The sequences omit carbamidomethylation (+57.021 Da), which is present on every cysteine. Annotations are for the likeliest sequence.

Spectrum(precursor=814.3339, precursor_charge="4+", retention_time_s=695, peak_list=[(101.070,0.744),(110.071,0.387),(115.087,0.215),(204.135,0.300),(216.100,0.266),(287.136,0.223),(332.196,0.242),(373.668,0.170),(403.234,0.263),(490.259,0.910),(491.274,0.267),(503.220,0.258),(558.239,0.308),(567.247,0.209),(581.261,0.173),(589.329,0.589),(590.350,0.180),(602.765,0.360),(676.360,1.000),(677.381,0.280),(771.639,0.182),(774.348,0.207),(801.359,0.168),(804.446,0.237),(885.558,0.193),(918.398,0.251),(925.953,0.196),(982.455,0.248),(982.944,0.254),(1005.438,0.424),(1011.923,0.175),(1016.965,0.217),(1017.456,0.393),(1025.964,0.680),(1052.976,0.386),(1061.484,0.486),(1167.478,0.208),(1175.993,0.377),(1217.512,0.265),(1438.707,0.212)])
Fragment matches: {"101.070": "Imm-Q", "110.071": "Imm-H", "204.135": "y2", "287.136": "int(SAQ)", "332.196": "y3", "403.234": "y4", "490.259": "y5", "558.239": "b11-18^2", "589.329": "y6", "602.765": "y12-18^2", "676.360": "y7"}
Top hit: DSGHRGYSGSQ(deam)ASDSEGHSEDSDTQSVSAQGK
Confidence: doubtful, 25%
Lower-ranked matches: DSGHRGYSGSQASDSEGHSEDSDTQSVSAQGK at M+1 (doubtful, 20%); DSGHRGYSGSQASDSEGHSEDSDTQ(deam)SVSAQGK (doubtful, 15%); another sequence or form (tentative, 40%)
Precursor neutral mass: 3253.306 Da

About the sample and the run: Organism: Homo sapiens. For digestion, trypsin was used. Fragmentation used: HCD.